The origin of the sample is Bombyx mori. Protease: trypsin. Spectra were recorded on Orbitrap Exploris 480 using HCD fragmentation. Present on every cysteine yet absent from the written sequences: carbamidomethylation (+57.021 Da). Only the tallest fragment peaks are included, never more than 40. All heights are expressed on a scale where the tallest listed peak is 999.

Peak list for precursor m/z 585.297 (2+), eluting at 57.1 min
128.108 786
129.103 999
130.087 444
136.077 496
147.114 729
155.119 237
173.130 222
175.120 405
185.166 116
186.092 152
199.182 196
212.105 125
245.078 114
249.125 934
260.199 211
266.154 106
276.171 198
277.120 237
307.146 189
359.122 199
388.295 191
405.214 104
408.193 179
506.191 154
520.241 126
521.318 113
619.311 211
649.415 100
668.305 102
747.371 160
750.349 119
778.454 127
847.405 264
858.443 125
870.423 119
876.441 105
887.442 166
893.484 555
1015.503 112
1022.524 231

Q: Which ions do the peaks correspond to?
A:
ion	m/z
y_1-H2O	129.103
a_2	249.125
y_1	147.114
y_7	893.484
y_1-NH3	130.087
b_2	277.120
y_8	1022.524
y_2	260.199
int DEN	359.122
y_3	388.295
int DENF	506.191
y_6	778.454
y_5	649.415

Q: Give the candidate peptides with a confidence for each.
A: FEDENFKLK
Probability correct: 0.99

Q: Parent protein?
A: Peptidyl-prolyl cis-trans isomerase (733019, Q1HPL6), residues 109 to 117.

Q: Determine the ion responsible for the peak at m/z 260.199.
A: m/z 260.199 represents y_2, namely the last 2 residues (LK), charge 1+.